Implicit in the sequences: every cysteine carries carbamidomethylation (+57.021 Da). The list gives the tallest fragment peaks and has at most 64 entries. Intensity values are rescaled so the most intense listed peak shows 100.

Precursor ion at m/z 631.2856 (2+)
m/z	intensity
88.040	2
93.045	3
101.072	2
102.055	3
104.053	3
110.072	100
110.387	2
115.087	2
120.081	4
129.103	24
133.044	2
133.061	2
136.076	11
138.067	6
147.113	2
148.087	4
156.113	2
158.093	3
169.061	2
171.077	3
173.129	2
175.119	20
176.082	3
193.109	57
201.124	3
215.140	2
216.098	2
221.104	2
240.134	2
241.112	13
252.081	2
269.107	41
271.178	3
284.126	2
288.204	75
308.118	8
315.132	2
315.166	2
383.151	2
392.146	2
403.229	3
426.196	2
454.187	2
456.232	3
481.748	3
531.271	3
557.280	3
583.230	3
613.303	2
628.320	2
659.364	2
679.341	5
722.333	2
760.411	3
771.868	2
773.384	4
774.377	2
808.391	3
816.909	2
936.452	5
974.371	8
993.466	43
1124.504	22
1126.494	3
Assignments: 175.119: y(1) +R, 288.204: y(2) +I, 403.229: y(3) +D, 679.341: y(5) +FE, 808.391: y(6) +E, 936.452: y(8) +GA, 993.466: y(9) +G, 1124.504: y(10) +M, 269.107: b(2) +HM, 383.151: b(4) +GG, 454.187: b(5) +A, 583.230: b(6) +E, 974.371: b(9) +FED, 158.093: y(1)-NH3, 271.178: y(2)-NH3, 308.118: b(3)-H2O, 241.112: a(2), 426.196: a(5), 315.132: internal GGAE, 392.146: internal FED, 88.040: immonium D, 102.055: immonium E, 104.053: immonium M, 110.072: immonium H, 120.081: immonium F
Sequence: HMGGAEFEDIR, near certain
Molecular formula: C53H80N16O18S
Mass error: +0.7 ppm
Intensity explained: 68%
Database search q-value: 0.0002
Observed mass: 1260.557 Da
Residues the ladder does not order: F7-E8

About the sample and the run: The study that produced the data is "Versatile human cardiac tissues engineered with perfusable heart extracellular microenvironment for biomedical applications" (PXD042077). Origin (species): Sus scrofa domesticus. Sample conditions: material: decellularized heart extracellular matrix hydrogel. Proteins were cut into peptides with trypsin. MS instrument: Q Exactive HF | fragmentation: HCD.